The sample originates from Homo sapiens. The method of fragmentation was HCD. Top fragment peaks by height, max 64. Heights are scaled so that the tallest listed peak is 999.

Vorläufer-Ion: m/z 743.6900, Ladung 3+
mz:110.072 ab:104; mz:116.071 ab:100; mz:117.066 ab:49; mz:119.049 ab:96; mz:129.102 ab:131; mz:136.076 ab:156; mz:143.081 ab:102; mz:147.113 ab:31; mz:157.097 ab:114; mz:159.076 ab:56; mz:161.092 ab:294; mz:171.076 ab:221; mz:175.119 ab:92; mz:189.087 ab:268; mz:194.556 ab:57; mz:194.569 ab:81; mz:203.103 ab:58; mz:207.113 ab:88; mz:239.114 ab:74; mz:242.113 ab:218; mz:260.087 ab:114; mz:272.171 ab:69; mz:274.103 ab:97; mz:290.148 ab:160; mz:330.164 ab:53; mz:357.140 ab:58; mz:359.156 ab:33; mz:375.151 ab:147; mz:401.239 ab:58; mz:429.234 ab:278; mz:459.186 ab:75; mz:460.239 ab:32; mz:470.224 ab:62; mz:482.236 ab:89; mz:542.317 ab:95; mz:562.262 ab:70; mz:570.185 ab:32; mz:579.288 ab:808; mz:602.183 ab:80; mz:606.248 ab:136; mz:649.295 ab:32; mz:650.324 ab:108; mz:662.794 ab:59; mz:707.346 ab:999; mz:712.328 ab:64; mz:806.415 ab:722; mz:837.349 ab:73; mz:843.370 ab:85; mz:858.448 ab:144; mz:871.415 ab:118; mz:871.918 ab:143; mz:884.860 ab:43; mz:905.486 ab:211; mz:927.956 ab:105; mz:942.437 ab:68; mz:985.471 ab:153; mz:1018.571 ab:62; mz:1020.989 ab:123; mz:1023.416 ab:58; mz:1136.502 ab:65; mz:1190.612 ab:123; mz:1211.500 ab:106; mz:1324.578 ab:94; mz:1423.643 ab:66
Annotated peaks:
ion	m/z
immonium H	110.072
VG-CO internal	129.102
immonium Y	136.076
VG internal	157.097
SA internal	159.076
a(2)	161.092
b(2)-H2O	171.076
y(1)	175.119
b(2)	189.087
b(3)-H2O	242.113
SAD internal	274.103
y(5)^2	290.148
b(4)-H2O	357.140
b(4)	375.151
b(5)-H2O	470.224
y(4)	482.236
y(5)-NH3	562.262
y(5)	579.288
b(12)^2	606.248
y(6)	650.324
b(13)^2	662.794
y(7)	707.346
b(14)^2	712.328
y(8)	806.415
y(17)^2	871.415
y(17)^2 iso1	871.918
y(9)	905.486
y(18)^2	927.956
y(19)^2	985.471
y(10)	1018.571
y(20)^2	1020.989
y(12)	1190.612
b(12)	1211.500
b(13)	1324.578
b(14)	1423.643
Leading candidate: TSADLNQDGHGDLVVGAPGYSR (near certain)
Modified residues: none
Formula: C93H145N29O35
Monoisotopic mass: 2228.0458 Da
Error: +1.1 ppm
Explained intensity: 75%
Backbone bonds with an ion: 13 of 21
Source protein: Phosphatidylinositol-glycan-specific phospholipase D (GPLD1, P80108)
Residues whose order the peaks leave open: T1-S2, N6-H10, G11-D12, G19-S21